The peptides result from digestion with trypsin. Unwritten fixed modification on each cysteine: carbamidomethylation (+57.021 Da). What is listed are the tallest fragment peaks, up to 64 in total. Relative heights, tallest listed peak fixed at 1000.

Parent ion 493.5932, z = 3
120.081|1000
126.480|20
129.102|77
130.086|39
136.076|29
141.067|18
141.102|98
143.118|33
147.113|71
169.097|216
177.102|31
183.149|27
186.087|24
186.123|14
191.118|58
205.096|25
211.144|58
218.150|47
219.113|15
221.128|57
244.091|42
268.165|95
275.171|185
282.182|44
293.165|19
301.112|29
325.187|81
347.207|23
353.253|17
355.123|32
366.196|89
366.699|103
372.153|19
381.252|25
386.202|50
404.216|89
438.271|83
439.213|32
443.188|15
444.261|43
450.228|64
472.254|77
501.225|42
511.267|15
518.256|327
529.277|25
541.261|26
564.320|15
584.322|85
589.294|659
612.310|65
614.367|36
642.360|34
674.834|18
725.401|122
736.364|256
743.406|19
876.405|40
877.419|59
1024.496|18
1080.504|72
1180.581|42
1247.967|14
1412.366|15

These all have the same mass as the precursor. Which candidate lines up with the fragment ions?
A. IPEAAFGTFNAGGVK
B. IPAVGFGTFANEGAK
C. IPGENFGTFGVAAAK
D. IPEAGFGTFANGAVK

Choose B, IPAVGFGTFANEGAK.

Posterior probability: 99%
Fragment annotation: 147.113 [y1], 218.150 [y2], 275.171 [y3], 404.216 [y4], 518.256 [y5], 589.294 [y6], 736.364 [y7], 211.144 [b2], 282.182 [b3], 381.252 [b4], 438.271 [b5], 642.360 [b7], 743.406 [b8], 129.102 [y1-H2O], 130.086 [y1-NH3], 386.202 [y4-H2O], 501.225 [y5-NH3], 1080.504 [y11-H2O], 674.834 [y14-NH3²⁺], 725.401 [b8-H2O], 183.149 [a2], 353.253 [a4], 614.367 [a7], 141.102 [internal PA-CO], 169.097 [internal PA], 177.102 [internal GF-CO], 186.087 [internal AN], 191.118 [internal FA-CO], 205.096 [internal GF], 219.113 [internal FA], 244.091 [internal NE], 268.165 [internal PAV], 301.112 [internal NEG], 325.187 [internal PAVG], 372.153 [internal ANEG], 472.254 [internal PAVGF], 529.277 [internal PAVGFG], 120.081 [F immonium]